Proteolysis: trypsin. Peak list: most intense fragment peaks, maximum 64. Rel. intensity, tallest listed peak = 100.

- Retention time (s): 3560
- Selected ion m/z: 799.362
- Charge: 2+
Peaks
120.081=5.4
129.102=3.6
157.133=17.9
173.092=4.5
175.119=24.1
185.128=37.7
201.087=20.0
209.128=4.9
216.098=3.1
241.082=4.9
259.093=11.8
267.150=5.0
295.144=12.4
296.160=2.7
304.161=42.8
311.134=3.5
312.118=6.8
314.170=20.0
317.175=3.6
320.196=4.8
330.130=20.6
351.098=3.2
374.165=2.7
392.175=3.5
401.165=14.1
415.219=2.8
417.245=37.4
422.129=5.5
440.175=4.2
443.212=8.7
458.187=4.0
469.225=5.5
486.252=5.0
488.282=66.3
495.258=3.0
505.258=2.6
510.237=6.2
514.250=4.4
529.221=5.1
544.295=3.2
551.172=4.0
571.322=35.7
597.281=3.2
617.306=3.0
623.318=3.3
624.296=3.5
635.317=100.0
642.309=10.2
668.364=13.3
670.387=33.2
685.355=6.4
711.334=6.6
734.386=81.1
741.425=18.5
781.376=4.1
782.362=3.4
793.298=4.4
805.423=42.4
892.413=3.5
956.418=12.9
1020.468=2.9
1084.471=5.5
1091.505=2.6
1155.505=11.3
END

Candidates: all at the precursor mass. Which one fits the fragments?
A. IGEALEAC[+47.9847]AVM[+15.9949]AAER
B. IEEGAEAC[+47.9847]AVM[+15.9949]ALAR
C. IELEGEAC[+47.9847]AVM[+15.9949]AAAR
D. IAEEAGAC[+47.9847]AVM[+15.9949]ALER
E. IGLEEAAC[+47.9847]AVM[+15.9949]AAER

IAEEAGAC[+47.9847]AVM[+15.9949]ALER (D). The b and y ions that match come to 2 for A, 1 for B, 1 for C, 16 for D and 2 for E.

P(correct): 90%
Ion assignments: 175.12 = y1 +R; 304.16 = y2 +E; 417.25 = y3 +L; 488.28 = y4 +A; 635.32 = y5 +M[+15.9949]; 734.39 = y6 +V; 805.42 = y7 +A; 956.42 = y8 +C[+47.9847]; 1084.47 = y10 +GA; 1155.51 = y11 +A; 185.13 = b2 +IA; 314.17 = b3 +E; 443.21 = b4 +E; 514.25 = b5 +A; 642.31 = b7 +GA; 793.30 = b8 +C[+47.9847]; 571.32 = y5-CH4SO; 617.31 = y5-H2O; 670.39 = y6-CH4SO; 741.43 = y7-CH4SO; 892.41 = y8-CH4SO; 296.16 = b3-H2O; 624.30 = b7-H2O; 157.13 = a2; 415.22 = a4; 486.25 = a5; 173.09 = internal AE-CO; 201.09 = internal AE; 241.08 = internal EE-H2O; 259.09 = internal EE; 312.12 = internal AEE-H2O; 330.13 = internal AEE; 351.10 = internal AGAC[+47.9847]; 401.17 = internal AEEA